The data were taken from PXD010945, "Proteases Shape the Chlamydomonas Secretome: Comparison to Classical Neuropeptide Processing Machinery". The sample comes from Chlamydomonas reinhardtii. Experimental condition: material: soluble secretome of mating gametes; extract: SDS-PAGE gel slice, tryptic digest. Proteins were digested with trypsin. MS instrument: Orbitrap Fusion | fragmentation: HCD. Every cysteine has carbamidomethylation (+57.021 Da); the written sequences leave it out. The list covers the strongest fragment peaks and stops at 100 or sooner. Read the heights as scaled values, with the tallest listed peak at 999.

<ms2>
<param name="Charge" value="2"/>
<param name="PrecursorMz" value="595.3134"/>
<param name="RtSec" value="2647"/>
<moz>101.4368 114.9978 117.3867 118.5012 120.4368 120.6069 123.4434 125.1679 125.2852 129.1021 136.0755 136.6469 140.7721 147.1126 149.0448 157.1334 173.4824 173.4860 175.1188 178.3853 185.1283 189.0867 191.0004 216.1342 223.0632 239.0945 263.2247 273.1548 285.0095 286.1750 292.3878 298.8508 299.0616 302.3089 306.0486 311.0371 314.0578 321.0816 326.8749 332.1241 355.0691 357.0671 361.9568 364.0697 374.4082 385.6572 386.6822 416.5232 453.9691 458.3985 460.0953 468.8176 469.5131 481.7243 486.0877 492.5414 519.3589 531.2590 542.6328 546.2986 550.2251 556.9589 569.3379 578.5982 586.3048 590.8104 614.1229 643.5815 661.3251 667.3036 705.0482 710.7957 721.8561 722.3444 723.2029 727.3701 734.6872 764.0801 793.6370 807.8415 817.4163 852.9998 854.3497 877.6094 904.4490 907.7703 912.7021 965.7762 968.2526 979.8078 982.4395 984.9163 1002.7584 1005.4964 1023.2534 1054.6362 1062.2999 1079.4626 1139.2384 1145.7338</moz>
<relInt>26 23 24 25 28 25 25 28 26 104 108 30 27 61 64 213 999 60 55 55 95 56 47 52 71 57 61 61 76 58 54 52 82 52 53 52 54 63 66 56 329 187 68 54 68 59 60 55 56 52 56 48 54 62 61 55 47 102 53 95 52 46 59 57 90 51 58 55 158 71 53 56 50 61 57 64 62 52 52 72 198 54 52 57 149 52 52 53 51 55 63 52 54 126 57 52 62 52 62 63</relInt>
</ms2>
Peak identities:
175.12 → y1 +R
546.30 → y6
661.33 → y7 +D
817.42 → y9 +GV
904.45 → y10 +S
1005.50 → y11 +T
185.13 → b2 +AL
286.18 → b3 +T
157.13 → a2
586.30 → p-H2O 2+
Best candidate: ALTSGVDAATAGR - 99%
Calculated mass: 1188.6099 Da
Explained intensity: 16%
Bond coverage: 6 of 12
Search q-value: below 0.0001
Protein's organism: Chlamydomonas reinhardtii
Precursor neutral mass: 1188.612 Da